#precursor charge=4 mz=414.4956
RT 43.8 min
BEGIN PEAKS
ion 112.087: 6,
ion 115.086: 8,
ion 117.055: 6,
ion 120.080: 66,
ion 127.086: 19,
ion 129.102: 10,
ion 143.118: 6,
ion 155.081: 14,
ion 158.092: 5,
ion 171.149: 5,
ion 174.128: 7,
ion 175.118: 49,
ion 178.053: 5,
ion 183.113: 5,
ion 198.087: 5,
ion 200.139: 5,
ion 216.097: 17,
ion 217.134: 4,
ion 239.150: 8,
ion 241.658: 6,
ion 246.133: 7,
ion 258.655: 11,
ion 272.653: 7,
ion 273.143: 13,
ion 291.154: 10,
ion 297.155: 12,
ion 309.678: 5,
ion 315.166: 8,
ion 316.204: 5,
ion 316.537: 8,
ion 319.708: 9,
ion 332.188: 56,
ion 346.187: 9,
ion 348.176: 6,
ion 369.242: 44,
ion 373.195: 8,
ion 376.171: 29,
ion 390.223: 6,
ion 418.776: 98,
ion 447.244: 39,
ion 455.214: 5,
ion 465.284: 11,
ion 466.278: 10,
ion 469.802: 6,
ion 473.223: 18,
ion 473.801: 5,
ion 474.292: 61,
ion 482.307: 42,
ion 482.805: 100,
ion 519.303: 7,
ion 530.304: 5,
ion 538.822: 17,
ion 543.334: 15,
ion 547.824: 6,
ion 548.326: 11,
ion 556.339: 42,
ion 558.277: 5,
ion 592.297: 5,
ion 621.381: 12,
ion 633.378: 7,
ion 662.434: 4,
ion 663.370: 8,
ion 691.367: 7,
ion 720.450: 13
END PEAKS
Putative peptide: VK(+162.05)GPFQVVRPPLR (prob. 80%) / other (prob. 20%)
Observed mass: 1653.953 Da
Fragment annotation: y_8 2+ (482.805) | y_7 2+ (418.776) | F immonium (120.080) | y_8-NH3 2+ (474.292) | y_1 (175.118) | y_6 2+ (369.242) | y_4 (482.307) | y_9 2+ (556.339) | b_3 (447.244) | internal GP-CO (127.086) | internal GP (155.081) | y_6-NH3 (720.450) | y_5-NH3 (621.381) | y_4-NH3 (465.284) | b_5 2+ (346.187) | y_5 2+ (319.708) | b_2-NH3 (373.195) | a_5 (663.370) | b_5 (691.367) | b_4 2+ (272.653) | y_11 2+ (633.378) | y_12 3+ (519.303) | y_9-NH3 2+ (547.824) | R-NH3 immonium (112.087) | y_4 2+ (241.658) | internal K(+162.05)G (348.176) | b_2 (390.223) | internal K(+162.05)GPF (592.297) | y_1-NH3 (158.092)

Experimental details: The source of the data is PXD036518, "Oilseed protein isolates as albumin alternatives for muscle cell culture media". Sample conditions: organism: Brassica napus; material: rapeseed protein isolate; extract: alkaline extraction, acid precipitation, soluble at pH 7.2, ultrafiltration 3 kDa. The protein sample was treated with trypsin for digestion. Spectra from Orbitrap Exploris 480, fragmentation method HCD.